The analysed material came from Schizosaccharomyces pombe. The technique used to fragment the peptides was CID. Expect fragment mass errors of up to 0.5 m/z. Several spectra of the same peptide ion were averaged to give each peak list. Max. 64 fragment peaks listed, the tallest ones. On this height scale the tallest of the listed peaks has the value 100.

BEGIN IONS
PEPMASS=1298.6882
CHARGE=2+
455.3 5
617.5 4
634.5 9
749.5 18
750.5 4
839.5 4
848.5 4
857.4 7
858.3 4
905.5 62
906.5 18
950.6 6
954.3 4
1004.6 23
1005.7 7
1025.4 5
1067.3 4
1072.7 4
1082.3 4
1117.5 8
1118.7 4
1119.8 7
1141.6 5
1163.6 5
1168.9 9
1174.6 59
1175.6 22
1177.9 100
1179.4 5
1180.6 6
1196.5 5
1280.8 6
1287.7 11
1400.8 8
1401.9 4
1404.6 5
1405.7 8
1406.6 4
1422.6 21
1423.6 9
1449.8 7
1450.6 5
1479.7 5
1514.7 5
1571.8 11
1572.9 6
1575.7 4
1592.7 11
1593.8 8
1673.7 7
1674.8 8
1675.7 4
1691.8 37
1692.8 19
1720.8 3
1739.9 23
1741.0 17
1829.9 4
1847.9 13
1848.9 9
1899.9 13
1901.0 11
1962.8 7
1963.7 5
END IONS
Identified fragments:
634.5 → y5+
749.5 → y6+
848.5 → y7+
905.5 → y8+
1004.6 → y9+
1117.5 → y10+
1174.6 → y11+
1287.7 → y12+
1400.8 → y13+
1514.7 → y14+
1571.8 → y15+
1739.9 → y17+
1899.9 → y18+
950.6 → y18++
1072.7 → y20++
1177.9 → y22++
857.4 → b7+
954.3 → b8+
1025.4 → b9+
1082.3 → b10+
1196.5 → b11+
1422.6 → b13+
1479.7 → b14+
1592.7 → b15+
1691.8 → b16+
1847.9 → b18+
1962.8 → b19+
1179.4 → b11-NH3+
1404.6 → b13-H2O+
1405.7 → b13-NH3+
1575.7 → b15-NH3+
1673.7 → b16-H2O+
1674.8 → b16-NH3+
1829.9 → b18-H2O+
1720.8 → a17+
750.5 → y6+ 13C
858.3 → b7+ 13C
906.5 → y8+ 13C
1005.7 → y9+ 13C
1118.7 → y10+ 13C
1175.6 → y11+ 13C
1401.9 → y13+ 13C
1406.6 → b13-NH3+ 13C
1423.6 → b13+ 13C
1572.9 → y15+ 13C
1593.8 → b15+ 13C
1675.7 → b16-NH3+ 13C
1692.8 → b16+ 13C
1741.0 → y17+ 13C
1848.9 → b18+ 13C
1901.0 → y18+ 13C
1963.7 → b19+ 13C
Top candidate: IEPIEDC[Carbamidomethyl]PAGNIIGLVGVDQFLVK - very high
PTMs: carbamidomethylation on C7; Molecular formula: C117H190N28O36S; Calculated mass: 2595.3618 Da; Bonds covered: 16 of 23; Protein match: Elongation factor 2 (eft201, O14460); Location: 442-465; Protein's organism: Schizosaccharomyces pombe; Order not shown by the fragments: I1-E2, P3-I4, E5-D6, Q20-K24